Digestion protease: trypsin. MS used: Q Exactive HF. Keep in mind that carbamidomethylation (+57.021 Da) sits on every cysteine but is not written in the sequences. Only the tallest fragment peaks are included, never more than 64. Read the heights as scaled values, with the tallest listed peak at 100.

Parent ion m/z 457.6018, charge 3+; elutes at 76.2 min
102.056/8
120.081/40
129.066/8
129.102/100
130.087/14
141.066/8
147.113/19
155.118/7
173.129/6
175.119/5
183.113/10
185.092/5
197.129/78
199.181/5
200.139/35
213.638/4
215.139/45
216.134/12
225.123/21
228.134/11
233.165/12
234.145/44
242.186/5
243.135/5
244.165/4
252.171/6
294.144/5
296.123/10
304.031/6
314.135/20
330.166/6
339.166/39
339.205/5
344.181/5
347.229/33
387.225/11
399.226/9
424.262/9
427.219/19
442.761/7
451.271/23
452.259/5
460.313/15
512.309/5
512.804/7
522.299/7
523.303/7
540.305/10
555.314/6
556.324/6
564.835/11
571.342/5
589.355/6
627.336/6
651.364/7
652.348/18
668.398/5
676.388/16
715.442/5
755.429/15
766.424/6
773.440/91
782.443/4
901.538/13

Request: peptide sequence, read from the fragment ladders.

The neutral mass calculated from the precursor m/z 457.6018 and charge 3+ is 1369.784 Da.

y series (read from the C-terminus; start 19.018, water plus a proton):
y1 147.113: +128.095 = K
y2 234.145: +87.032 = S
y3 347.229: +113.084 = L/I
y4 460.313: +113.084 = L/I
y5 589.355: +129.042 = E
y6 676.388: +87.033 = S
y7 773.440: +97.052 = P
y8 901.538: +128.098 = K
MH+ exceeds the last y ion by 469.25, corresponding to an unassigned stretch

Reading from the N-terminal end, the b series starts at a proton (1.007):
b2 243.135: +242.128 = a gap consistent with E + L/I, or K + N
b? 782.443: +539.308 = an unassigned stretch

The complement of y 901.538 lies 227.13 from b 243.135: a gap consistent with A + R, or L/I + N, or Q + V

Result: {242.128}{227.13}KPSELLSK, incomplete where a mass is shown. Leu and Ile weigh the same, so both are written L.

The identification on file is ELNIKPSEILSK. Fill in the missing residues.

The gap of 242.128 is EL, calculated 242.127.
The gap of 227.13 is NI, calculated 227.127.
Total: 1369.782 Da calculated, 1369.784 Da from the precursor.

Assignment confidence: almost certain, 99%
Annotation: 102.056 -> a(1); 129.102 -> y(1)-H2O; 130.087 -> y(1)-NH3; 147.113 -> y(1); 185.092 -> int(PS); 200.139 -> int(LN-CO); 215.139 -> a(2); 216.134 -> y(2)-H2O; 225.123 -> b(2)-H2O; 228.134 -> int(LN); 234.145 -> y(2); 242.186 -> int(IK); 243.135 -> b(2); 296.123 -> int(PSE-H2O); 314.135 -> int(PSE); 330.166 -> int(SEI); 339.166 -> b(3)-H2O; 339.205 -> b(6)-H2O 2+; 347.229 -> y(3); 387.225 -> y(7) 2+; 427.219 -> int(PSEI); 442.761 -> y(8)-NH3 2+; 451.271 -> y(8) 2+; 460.313 -> y(4); 540.305 -> int(PSEIL); 556.324 -> y(10)-NH3 2+; 564.835 -> y(10) 2+; 571.342 -> y(5)-H2O; 589.355 -> y(5); 627.336 -> int(PSEILS); 676.388 -> y(6); 755.429 -> y(7)-H2O; 773.440 -> y(7); 782.443 -> b(7); 901.538 -> y(8)